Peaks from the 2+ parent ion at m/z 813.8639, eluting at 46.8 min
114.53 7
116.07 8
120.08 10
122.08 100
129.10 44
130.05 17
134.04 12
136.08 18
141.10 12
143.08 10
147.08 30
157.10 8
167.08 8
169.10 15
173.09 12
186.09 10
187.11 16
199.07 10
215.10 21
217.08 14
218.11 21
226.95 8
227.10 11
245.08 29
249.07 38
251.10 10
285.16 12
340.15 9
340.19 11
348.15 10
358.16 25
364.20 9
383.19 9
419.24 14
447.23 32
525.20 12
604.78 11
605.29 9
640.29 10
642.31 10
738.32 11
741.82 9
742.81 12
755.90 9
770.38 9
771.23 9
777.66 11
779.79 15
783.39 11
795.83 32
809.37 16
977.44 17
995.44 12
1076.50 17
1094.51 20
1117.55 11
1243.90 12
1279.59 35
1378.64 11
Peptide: EDLINSHADVNAVDD, confident
Molecular formula: C66H103N19O29 | Theoretical neutral mass: 1625.7169 Da | Error: -2.2 ppm | Backbone bonds with an ion: 9 of 14 | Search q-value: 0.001 | Source protein: Neurogenic locus notch homolog protein 1 (NOTCH1, P46531) | Position in protein: 2012-2026 | Organism: Homo sapiens | Neutral mass: 1625.713 Da | Order not fixed by the main ion series: E1-D2, I4-H7, A8-D9
Peaks accounted for: y1 +D 134.04; y2 +D 249.07; y3 +V 348.15; b2 +ED 245.08; b3 +L 358.16; b7 809.37; b9 +AD 995.44; b10 +V 1094.51; b11^2 +N 604.78; b12 +A 1279.59; b12^2 640.29; b3-H2O 340.15; b9-H2O 977.44; b10-H2O 1076.50; a2 217.08; int(VNA) 285.16

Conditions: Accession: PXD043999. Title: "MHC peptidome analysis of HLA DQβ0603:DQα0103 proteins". The origin of the sample is Homo sapiens. Experimental condition: material: EBV-transformed B cell line, HLA-DQ peptidome. Enzyme field: none; sample not digested. Data were collected with HCD fragmentation on Q Exactive.